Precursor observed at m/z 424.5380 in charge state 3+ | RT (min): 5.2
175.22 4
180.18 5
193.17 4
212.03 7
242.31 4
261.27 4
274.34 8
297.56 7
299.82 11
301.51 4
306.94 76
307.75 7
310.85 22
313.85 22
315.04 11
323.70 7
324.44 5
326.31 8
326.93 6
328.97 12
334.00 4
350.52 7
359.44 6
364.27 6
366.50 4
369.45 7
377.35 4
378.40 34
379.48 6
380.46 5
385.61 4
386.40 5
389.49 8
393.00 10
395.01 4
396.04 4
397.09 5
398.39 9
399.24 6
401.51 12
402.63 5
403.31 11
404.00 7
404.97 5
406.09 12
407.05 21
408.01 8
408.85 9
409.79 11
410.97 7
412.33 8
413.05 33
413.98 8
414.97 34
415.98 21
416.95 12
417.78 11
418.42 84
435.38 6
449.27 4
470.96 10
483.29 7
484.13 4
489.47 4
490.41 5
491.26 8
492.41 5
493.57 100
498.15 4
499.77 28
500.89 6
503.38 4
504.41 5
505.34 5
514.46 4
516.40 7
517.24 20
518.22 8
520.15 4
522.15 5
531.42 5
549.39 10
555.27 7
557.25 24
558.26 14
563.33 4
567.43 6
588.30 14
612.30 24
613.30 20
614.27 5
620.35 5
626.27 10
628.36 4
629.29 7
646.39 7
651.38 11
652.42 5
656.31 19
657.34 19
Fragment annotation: 274.34 y2 +VR, 403.31 y3 +E, 517.24 y4 +N, 646.39 y5 +E, 498.15 b4, 555.27 b5 +G, 626.27 b6 +A, 313.85 b6^2, 378.40 b7^2 +E, 499.77 b9^2 +NE, 549.39 b10^2 +V, 418.42 prec-18^3, 518.22 y4 13C
Top candidate: DRPEGAENEVR
Posterior probability: 99%
Elemental formula: C50H82N18O21 | Error: +1.6 ppm | Share of listed intensity explained: 22% | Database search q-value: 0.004 | Protein match: Alba_-_putative (LINF_340031800, A0A6L0XNY9) | Species: Leishmania infantum | Residues the ladder does not order: D1-E4

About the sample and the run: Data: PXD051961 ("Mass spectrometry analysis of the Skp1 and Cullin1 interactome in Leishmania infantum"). Origin (species): Leishmania infantum. Experimental condition: material: promastigote cells; genotype: 3xmyc-mCherry::SKP1 tagged; treatment: anti-myc pull-down, bait SKP1; extract: anti-myc immunoprecipitate, on-bead tryptic digest. Enzymatic digestion was performed using trypsin. For these measurements the instrument was LTQ Orbitrap Velos and fragmentation was done by CID. The fragment scans are low resolution (about ±0.5 m/z).